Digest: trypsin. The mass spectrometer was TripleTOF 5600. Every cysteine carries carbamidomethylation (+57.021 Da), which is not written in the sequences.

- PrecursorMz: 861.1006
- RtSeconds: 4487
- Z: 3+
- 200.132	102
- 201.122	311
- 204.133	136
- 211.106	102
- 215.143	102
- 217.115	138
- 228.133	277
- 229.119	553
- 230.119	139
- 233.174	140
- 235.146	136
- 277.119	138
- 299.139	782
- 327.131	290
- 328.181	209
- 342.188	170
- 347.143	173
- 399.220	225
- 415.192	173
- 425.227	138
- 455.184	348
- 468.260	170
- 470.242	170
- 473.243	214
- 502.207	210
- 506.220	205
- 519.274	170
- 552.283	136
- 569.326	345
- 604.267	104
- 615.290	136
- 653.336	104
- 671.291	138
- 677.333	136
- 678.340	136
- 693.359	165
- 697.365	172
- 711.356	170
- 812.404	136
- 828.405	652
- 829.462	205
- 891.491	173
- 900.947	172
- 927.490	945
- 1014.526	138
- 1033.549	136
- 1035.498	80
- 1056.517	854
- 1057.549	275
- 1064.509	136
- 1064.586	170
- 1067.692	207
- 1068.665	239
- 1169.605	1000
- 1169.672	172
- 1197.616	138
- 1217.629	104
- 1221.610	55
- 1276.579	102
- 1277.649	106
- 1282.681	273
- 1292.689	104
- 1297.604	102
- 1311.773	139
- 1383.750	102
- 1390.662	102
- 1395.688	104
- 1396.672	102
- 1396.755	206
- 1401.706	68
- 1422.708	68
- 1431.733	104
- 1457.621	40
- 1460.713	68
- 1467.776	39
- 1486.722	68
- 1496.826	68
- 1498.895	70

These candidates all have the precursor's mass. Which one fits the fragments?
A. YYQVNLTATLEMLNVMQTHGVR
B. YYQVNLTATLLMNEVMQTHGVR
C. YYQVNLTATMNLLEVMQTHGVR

C
b and y ions matched in the spectrum: 9 for A, 10 for B and 13 for C.

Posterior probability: 0.99
Interpreted peaks:
* 1169.605 = y10
* 927.490 = y8
* 1056.517 = y9
* 299.139 = a2
* 828.405 = y7
* 455.184 = b3
* 569.326 = y5
* 327.131 = b2
* 228.133 = internal QV
* 1282.681 = y11
* 1396.755 = y12
* 697.365 = y6
* 900.947 = y16++
* 468.260 = y4
* 1014.526 = y18++
* 552.283 = y5-NH3
* 1395.688 = b12-NH3